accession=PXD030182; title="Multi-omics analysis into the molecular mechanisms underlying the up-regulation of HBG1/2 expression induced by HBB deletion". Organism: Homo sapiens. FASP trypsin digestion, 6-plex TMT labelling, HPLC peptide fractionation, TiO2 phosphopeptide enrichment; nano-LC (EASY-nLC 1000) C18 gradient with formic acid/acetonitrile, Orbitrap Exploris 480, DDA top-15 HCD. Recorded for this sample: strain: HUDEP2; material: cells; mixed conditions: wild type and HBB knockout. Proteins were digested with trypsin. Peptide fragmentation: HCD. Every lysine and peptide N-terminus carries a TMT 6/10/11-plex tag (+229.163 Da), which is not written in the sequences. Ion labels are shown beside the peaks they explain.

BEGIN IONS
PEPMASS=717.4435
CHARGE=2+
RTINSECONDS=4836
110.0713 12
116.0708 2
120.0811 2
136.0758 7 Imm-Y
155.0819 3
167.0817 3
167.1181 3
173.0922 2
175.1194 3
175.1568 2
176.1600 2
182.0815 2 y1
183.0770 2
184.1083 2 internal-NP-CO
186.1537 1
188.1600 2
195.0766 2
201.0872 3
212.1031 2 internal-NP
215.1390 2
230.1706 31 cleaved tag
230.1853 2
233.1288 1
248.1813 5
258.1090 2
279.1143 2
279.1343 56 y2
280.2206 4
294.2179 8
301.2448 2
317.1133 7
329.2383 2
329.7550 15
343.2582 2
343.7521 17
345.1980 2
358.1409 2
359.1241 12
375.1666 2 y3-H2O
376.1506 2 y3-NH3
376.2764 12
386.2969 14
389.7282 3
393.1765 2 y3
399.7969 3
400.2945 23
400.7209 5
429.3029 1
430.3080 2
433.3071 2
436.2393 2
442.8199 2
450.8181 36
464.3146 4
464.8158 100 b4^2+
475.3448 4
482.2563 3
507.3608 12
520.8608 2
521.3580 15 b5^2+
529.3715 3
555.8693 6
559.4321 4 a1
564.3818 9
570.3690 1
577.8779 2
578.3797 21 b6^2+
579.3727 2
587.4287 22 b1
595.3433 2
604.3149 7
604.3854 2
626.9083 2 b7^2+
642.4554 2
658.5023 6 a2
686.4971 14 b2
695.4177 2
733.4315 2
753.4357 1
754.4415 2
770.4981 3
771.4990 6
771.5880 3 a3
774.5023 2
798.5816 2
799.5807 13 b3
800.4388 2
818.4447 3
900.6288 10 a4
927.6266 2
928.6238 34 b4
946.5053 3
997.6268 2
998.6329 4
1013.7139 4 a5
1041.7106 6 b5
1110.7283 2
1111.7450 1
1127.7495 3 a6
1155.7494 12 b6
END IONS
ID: KVIEINPY (confident)
Calculated mass: 1432.8695 Da | Precursor mass error: +2.0 ppm | Share of listed intensity explained: 53% | Observed mass: 1432.872 Da | Specificity: one end was not made by the enzyme | Residues the ladder does not order: none